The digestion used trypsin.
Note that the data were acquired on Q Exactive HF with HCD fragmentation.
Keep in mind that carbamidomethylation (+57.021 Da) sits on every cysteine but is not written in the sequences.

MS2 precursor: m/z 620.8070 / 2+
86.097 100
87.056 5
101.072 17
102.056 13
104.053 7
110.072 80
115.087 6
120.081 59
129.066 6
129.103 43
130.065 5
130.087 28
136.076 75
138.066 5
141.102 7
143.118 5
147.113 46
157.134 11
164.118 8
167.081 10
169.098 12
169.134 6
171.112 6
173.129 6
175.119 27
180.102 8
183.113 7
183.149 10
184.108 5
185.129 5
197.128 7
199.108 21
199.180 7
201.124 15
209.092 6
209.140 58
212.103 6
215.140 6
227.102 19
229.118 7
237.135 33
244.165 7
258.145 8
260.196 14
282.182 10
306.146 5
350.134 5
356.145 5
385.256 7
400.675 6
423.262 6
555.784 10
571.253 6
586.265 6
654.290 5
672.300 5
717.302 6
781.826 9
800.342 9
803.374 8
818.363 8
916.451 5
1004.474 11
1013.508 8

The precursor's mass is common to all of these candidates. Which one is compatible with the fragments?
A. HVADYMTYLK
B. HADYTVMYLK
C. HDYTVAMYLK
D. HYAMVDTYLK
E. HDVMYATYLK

Pick A, HVADYMTYLK. Totals of matched b and y ions: 8 for A, 4 for B, 4 for C, 5 for D and 5 for E.

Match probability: 99%
Peak annotations:
86.097  L/I immonium
104.053  M immonium
110.072  H immonium
129.103  y1-H2O
130.087  y1-NH3
136.076  Y immonium
143.118  internal VA-CO
147.113  y1
171.112  internal VA
209.140  a2
237.135  b2
260.196  y2
350.134  internal ADY
400.675  b7-H2O++
423.262  y3
586.265  b5
717.302  b6
800.342  b7-H2O
818.363  b7
1004.474  y8